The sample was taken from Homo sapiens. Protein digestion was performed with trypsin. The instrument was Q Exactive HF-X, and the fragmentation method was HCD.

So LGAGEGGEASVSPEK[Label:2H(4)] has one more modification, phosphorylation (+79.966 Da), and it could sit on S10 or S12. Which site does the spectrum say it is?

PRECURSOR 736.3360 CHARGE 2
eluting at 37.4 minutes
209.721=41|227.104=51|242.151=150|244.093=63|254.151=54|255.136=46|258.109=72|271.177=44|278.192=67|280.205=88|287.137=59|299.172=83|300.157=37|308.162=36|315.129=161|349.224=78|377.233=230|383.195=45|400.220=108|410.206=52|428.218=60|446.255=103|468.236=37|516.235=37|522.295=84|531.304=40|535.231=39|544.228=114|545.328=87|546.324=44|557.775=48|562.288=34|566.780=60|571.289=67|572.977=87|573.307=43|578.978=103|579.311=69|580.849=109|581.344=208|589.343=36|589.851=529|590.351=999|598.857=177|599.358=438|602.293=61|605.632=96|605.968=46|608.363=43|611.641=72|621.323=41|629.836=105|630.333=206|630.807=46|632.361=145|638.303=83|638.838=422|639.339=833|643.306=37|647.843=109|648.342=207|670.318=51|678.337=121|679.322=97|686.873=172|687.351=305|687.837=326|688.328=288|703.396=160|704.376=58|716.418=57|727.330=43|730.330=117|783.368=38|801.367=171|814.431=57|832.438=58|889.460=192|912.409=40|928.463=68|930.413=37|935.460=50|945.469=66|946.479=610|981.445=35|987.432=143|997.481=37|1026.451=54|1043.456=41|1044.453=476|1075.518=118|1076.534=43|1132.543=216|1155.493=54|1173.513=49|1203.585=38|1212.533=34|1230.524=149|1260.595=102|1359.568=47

The peptide is LGAGEGGEASVS[Phospho]PEK[Label:2H(4)]; the site is S12. The signal assigned to y(4) at 544.228 and y(5) at 643.306 is compatible with S12 and not with S10.

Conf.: confident
Fragment annotation: {"946.479": "y(10)-H3PO4", "1044.453": "y(10)", "687.351": "parent-H3PO4(2+)", "377.233": "y(3)", "1132.543": "y(12)-H3PO4", "889.460": "y(9)-H3PO4", "801.367": "y(7)", "315.129": "GAGE internal", "703.396": "y(7)-H3PO4", "242.151": "b(3)", "1230.524": "y(12)", "632.361": "y(6)-H3PO4", "987.432": "y(9)", "1075.518": "y(11)-H3PO4", "730.330": "y(6)", "544.228": "y(4)", "400.220": "a(5)", "446.255": "y(4)-H3PO4", "1260.595": "y(14)-H3PO4", "545.328": "y(5)-H3PO4", "299.172": "b(4)", "258.109": "AGE internal", "244.093": "GEG internal", "602.293": "y(13)-H3PO4(2+)", "566.780": "y(12)-H3PO4(2+)", "428.218": "b(5)", "832.438": "y(8)-H3PO4", "1155.493": "y(11)-H2O", "1026.451": "y(10)-H2O", "410.206": "b(5)-H2O", "1173.513": "y(11)", "630.807": "y(14)-H3PO4(2+)", "271.177": "a(4)", "727.330": "parent-H2O(2+)", "912.409": "y(8)-H2O", "783.368": "y(7)-H2O", "1203.585": "y(13)-H3PO4", "930.413": "y(8)", "643.306": "y(5)"}